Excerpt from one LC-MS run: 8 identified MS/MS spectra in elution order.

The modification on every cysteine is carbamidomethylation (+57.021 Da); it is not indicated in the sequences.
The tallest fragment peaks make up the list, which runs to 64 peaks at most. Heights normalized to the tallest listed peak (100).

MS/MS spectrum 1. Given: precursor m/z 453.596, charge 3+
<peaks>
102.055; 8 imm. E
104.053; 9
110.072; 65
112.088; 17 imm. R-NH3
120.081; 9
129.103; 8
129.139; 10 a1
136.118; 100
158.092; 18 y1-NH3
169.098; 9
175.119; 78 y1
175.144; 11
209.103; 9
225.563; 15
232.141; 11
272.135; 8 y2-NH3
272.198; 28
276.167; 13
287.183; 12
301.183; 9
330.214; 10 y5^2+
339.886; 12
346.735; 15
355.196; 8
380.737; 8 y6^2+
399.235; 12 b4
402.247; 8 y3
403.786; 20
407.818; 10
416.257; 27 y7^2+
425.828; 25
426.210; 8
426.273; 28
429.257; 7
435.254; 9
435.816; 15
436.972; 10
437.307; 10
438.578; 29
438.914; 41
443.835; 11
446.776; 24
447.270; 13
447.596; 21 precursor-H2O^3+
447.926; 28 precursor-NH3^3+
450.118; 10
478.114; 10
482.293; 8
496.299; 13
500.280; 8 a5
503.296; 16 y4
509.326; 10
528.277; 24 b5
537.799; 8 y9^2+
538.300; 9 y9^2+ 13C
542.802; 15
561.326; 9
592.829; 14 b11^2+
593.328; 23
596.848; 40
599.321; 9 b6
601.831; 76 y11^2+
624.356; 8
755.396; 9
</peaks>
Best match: K(me2)GANEATK(me2)TLNR [very likely]

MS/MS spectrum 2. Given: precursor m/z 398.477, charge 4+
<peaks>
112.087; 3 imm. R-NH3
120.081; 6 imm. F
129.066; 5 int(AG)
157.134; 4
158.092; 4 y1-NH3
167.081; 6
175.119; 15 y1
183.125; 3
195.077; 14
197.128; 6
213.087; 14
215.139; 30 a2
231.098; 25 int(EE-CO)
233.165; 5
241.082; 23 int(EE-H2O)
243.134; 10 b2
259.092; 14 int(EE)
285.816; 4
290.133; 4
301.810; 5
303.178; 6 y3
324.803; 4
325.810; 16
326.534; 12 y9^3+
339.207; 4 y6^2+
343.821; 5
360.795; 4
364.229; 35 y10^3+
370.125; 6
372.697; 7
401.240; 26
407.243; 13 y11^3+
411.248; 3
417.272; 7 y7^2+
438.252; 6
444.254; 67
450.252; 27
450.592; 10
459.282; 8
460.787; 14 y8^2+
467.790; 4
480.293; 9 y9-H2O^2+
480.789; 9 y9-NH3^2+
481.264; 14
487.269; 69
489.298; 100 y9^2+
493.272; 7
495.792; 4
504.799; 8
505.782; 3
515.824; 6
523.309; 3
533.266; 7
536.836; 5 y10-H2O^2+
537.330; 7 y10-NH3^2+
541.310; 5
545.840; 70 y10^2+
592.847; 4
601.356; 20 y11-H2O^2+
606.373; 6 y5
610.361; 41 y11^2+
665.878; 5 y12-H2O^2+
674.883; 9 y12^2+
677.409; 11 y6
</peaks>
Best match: IEEELGSK(me2)AK(me2)FAGR [very likely]

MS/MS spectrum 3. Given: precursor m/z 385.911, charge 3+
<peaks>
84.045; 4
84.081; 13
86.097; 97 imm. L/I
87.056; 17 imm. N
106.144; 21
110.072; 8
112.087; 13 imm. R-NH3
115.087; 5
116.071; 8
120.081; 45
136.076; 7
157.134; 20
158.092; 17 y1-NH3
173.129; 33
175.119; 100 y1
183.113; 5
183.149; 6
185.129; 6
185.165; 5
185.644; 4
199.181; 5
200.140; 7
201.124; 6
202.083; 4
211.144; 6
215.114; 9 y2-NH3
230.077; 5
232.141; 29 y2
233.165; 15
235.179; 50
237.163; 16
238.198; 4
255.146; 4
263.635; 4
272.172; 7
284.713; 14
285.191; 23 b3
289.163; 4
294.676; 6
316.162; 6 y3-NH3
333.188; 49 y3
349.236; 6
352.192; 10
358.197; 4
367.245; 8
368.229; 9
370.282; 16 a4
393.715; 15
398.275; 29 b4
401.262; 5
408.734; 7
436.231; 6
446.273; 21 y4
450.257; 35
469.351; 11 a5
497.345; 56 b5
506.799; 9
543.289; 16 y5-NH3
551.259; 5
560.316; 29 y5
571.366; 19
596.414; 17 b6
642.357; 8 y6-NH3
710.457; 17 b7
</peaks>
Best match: AGK(me2)IVVNLTGR [very likely]

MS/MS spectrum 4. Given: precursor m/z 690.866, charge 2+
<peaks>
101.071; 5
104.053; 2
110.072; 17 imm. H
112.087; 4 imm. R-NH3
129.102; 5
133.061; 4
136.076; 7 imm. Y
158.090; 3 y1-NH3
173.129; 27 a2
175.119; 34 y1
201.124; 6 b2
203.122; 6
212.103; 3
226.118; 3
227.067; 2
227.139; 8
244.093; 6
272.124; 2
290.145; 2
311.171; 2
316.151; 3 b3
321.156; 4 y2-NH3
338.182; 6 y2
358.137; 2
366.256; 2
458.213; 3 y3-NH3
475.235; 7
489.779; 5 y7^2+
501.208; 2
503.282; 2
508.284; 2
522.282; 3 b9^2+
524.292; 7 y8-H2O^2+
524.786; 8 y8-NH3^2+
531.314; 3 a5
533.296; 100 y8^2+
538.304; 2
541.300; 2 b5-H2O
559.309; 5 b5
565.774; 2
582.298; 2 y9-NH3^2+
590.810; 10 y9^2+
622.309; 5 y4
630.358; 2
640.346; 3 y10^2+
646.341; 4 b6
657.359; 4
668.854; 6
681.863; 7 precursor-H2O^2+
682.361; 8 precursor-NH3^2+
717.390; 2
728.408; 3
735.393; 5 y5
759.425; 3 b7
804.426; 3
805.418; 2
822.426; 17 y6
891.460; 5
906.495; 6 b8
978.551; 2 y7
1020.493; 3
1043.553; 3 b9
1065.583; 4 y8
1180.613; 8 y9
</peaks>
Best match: TVDSK(me2)SLFHYR [very likely]

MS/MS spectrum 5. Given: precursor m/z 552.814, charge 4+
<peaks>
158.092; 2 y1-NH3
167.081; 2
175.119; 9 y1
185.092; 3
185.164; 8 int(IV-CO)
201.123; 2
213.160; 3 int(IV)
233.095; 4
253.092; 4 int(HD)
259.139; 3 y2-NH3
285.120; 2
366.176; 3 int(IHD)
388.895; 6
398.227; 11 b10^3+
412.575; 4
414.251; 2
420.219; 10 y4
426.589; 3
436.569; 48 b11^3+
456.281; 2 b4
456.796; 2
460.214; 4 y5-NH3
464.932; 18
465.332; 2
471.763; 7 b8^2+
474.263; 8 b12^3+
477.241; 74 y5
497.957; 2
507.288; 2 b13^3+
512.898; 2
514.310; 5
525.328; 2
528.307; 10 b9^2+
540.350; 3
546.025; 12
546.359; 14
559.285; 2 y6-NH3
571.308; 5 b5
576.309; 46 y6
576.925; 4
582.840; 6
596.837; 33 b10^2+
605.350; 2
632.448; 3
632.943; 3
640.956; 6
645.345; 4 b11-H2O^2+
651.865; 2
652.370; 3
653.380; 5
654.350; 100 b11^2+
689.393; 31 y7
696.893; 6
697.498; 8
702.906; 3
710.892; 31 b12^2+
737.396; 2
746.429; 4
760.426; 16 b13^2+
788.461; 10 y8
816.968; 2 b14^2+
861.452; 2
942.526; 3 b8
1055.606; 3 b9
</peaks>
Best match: DAK(me2)LDK(me2)SQIHDIVLVGGSTR [very likely]

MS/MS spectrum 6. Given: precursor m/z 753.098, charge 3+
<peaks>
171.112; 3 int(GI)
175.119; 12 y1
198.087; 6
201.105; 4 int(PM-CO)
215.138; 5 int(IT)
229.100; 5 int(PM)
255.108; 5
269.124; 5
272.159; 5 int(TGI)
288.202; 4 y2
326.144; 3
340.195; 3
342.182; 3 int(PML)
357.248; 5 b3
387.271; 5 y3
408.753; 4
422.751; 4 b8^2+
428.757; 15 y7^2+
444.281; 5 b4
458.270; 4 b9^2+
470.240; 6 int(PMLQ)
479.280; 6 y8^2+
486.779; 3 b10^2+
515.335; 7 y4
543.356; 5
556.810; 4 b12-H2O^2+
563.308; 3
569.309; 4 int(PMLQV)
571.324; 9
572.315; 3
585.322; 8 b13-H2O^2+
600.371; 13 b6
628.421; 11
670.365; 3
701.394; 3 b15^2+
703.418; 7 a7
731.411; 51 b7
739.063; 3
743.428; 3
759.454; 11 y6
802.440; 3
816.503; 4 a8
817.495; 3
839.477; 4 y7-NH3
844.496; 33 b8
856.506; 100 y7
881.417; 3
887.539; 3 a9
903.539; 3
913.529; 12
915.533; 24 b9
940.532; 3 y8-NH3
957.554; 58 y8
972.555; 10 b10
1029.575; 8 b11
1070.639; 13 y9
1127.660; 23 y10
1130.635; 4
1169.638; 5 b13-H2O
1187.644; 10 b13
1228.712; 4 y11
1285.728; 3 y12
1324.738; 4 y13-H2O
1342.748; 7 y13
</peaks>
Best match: TVK(me2)SVGMIAGGTGITPMLQVIR [very likely]

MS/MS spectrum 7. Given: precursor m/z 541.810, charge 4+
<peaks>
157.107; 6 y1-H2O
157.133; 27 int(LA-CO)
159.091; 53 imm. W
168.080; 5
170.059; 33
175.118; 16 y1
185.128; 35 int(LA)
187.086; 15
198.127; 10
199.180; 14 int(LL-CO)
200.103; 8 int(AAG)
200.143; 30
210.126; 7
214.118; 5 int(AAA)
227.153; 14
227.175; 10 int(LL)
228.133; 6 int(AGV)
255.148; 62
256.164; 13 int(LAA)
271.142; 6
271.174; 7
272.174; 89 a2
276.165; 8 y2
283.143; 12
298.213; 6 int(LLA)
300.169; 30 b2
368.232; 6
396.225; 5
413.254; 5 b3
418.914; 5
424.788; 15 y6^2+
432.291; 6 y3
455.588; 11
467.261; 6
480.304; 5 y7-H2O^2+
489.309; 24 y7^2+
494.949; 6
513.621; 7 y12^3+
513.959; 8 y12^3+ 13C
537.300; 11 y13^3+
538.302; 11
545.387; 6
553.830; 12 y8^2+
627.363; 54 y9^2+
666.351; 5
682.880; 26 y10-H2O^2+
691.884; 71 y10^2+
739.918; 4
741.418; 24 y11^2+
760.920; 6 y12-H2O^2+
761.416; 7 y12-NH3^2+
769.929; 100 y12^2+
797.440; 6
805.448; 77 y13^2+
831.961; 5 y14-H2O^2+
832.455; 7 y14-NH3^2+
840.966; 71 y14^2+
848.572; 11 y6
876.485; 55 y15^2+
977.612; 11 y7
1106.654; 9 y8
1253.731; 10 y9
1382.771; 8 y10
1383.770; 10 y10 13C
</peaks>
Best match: WLLAAAGVEFEEK(me2)FLK(me2)TR [very likely]

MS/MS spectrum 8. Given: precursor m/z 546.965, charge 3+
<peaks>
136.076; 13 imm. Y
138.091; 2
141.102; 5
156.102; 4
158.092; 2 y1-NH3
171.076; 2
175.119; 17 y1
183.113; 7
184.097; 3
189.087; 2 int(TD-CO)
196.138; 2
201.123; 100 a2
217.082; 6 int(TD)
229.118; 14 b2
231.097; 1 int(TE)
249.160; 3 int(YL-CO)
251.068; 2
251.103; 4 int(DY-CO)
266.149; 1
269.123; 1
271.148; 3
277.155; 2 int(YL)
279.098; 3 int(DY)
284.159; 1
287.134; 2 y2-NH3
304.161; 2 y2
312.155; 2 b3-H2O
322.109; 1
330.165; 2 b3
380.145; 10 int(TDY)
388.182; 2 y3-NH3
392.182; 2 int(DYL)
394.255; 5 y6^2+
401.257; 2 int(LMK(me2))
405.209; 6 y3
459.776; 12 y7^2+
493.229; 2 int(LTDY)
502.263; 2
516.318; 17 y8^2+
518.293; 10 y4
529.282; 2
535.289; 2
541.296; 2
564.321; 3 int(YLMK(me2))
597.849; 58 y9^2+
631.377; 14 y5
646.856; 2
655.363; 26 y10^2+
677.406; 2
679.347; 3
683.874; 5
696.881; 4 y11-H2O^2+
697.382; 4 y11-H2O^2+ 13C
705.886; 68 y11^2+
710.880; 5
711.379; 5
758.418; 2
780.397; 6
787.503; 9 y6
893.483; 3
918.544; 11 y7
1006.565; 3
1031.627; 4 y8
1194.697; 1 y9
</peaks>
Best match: DLTDYLMK(me2)ILTER [very likely]

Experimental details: The material is from Mus musculus. Liver homogenized in phase-transfer surfactant, reduced (TCEP), alkylated (iodoacetamide), digested with trypsin and Lys-C, StageTip C18 desalted; optional light/heavy dimethyl labelling; nanoLC (EASY-nLC 1000, C18) with Q Exactive MS/MS. Conditions of this sample: strain: C57BL/6; material: liver; health: healthy adult male; extract: tryptic and Lys-C peptides; mix: light and heavy dimethyl-labelled liver digest 1:1. The proteins were cleaved with trypsin. Acquisition was done on Q Exactive.